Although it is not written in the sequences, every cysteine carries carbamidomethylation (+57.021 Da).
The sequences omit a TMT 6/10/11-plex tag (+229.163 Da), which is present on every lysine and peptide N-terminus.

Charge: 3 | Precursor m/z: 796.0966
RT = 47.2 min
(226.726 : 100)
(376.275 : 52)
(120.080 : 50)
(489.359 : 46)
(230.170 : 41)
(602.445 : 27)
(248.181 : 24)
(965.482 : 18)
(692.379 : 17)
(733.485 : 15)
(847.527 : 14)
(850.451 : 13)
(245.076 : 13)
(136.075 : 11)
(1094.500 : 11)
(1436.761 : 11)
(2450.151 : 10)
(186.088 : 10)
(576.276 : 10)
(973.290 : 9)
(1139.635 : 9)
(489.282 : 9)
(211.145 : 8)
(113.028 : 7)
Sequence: IM(+15.99)TTSADEGQFLNMLIK
Certainty: firm
Formula: C99[13C]8H178N22[15N]2O32S2; Calculated mass: 2385.2690 Da; Error: -0.4 ppm; Backbone bonds with an ion: 8 of 16; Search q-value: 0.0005; Protein match: Caffeoyl-CoA O-methyltransferase 1 (CCOAOMT1, O49499); Position in protein: 72-88; Protein's organism: Arabidopsis thaliana
Ions assigned: Imm-F at 120.08, int GQ at 186.09, whole tag at 230.17, int DE at 245.08, y1 at 376.28, y2 at 489.36, y3 at 602.45, b4 at 692.38, y4 at 733.49, y5 at 847.53, b6 at 850.45, b7 at 965.48

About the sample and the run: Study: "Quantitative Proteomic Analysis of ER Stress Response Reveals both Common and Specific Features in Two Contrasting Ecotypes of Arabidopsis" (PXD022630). Biological source: Arabidopsis thaliana. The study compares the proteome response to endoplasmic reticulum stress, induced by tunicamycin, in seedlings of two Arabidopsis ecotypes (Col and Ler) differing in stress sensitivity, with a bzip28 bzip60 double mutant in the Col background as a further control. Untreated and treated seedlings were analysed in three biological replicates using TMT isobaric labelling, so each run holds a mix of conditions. Sample conditions: material: whole seedlings. The peptides result from digestion with trypsin. Which instrument and fragmentation? Q Exactive and HCD.